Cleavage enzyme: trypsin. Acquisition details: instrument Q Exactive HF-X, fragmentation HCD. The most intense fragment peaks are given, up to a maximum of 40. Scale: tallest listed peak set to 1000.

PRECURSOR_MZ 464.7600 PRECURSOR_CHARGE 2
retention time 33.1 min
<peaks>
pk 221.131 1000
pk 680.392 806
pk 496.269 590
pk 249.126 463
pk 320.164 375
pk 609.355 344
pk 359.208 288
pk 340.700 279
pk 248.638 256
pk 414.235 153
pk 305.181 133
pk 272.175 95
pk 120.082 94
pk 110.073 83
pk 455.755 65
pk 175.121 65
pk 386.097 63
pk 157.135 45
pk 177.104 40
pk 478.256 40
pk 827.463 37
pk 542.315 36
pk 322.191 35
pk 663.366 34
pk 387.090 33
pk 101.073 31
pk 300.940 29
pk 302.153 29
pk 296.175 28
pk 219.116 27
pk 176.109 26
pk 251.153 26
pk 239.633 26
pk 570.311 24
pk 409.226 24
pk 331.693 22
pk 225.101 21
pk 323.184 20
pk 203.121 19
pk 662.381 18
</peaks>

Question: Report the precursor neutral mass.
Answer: M = (m/z − 1.00728) × 2 = 927.505 Da.

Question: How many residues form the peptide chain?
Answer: A total of 8 residues.

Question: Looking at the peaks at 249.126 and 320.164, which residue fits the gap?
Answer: The distance between the peaks is 71.038, which fits the residue mass of alanine (A), 71.037.

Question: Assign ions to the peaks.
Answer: 175.121 -> y1, 272.175 -> y2, 359.208 -> y3, 496.269 -> y4, 248.638 -> y4(2+), 609.355 -> y5, 305.181 -> y5(2+), 680.392 -> y6, 340.700 -> y6(2+), 827.463 -> y7, 414.235 -> y7(2+), 249.126 -> b2, 320.164 -> b3, 570.311 -> b5, 478.256 -> y4-18, 239.633 -> y4-18(2+), 296.175 -> y5-18(2+), 662.381 -> y6-18, 663.366 -> y6-17, 331.693 -> y6-18(2+), 302.153 -> b3-18, 221.131 -> a2, 542.315 -> a5, 455.755 -> p-18(2+), 219.116 -> int FA, 225.101 -> int HS, 251.153 -> int LH, 322.191 -> int ALH, 409.226 -> int ALHS, 110.073 -> Imm-H, 120.082 -> Imm-F

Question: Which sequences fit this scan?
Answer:
#1 TFALHSPR (confidence 99%)

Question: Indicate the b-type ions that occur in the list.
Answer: b2, b3 and b5.

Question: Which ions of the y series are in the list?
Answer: y1, y2, y3, y4, y5, y6 and y7.

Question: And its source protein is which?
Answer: Large ribosomal subunit protein bL19 (rplS, A0AB35FYD0, Leuconostoc gelidum), residues 75 to 82.